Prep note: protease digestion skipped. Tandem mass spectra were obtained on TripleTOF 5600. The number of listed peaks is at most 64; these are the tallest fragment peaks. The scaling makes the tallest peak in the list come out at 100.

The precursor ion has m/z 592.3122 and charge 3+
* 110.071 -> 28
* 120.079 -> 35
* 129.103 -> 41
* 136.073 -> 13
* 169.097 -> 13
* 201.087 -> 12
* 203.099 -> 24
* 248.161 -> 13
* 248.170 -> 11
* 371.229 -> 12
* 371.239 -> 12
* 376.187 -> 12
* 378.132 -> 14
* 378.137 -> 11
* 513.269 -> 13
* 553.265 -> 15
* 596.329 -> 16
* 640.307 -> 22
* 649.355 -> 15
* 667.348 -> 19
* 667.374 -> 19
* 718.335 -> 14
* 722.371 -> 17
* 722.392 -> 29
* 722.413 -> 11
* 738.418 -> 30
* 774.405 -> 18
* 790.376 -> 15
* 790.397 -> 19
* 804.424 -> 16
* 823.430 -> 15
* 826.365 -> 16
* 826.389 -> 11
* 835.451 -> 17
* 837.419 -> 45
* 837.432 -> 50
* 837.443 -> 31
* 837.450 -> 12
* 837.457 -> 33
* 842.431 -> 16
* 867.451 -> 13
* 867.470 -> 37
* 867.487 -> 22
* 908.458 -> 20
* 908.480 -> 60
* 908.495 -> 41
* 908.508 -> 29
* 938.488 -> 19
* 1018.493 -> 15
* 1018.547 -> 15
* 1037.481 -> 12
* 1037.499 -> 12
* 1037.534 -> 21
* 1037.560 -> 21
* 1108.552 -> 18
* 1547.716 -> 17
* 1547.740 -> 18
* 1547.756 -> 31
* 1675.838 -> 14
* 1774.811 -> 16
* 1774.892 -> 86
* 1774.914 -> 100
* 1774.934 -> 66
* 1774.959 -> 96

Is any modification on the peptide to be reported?
No, nothing to report.

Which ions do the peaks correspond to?
120.08 = imm F, 129.10 = y1-H2O, 248.16 = y2, 376.19 = internal-FDI, 378.13 = internal-DFD, 596.33 = b6, 649.36 = b7-H2O, 667.37 = b7, 722.41 = y6, 738.42 = b8, 774.41 = y15++, 837.43 = y7, 867.45 = b9, 908.48 = y8, 938.49 = b10, 1037.50 = y9, 1108.55 = y10, 1547.76 = y15, 1675.84 = y16, 1774.91 = parent

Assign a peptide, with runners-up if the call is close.
  VKPSPSAAEADFDIVTK	almost certain, 99%

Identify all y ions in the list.
y2, y6, y7, y8, y9, y10, y15 and y16.

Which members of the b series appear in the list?
b6, b7, b8, b9 and b10.

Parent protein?
Tax1-binding protein 1 (TAX1BP1, Q86VP1), residues 505 to 521.